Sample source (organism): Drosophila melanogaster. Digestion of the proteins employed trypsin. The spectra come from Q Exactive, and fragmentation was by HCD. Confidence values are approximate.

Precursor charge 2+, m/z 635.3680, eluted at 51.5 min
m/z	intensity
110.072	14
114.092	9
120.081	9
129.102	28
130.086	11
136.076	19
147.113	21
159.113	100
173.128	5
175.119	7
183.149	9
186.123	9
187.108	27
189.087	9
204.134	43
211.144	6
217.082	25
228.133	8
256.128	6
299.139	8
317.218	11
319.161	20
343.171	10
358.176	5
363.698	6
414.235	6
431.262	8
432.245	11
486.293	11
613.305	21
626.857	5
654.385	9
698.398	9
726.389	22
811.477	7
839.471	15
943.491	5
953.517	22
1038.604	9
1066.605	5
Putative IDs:
  RADGVNILNLGK: confident
Mods: none; Precursor error: +1.1 ppm; Cleavages seen: 7 of 11; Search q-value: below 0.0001; Measured neutral mass: 1268.721 Da; Order taken from the database: R1-D3, G4-N6
Peak annotations: 147.113 (y1); 204.134 (y2); 317.218 (y3); 431.262 (y4); 343.171 (b3); 613.305 (b6); 726.389 (b7); 363.698 (b7²⁺); 839.471 (b8); 953.517 (b9); 1066.605 (b10); 129.102 (y1-H2O); 130.086 (y1-NH3); 186.123 (y2-H2O); 187.108 (y2-NH3); 414.235 (y4-NH3); 698.398 (a7); 811.477 (a8); 1038.604 (a10); 626.857 (prec-NH3²⁺)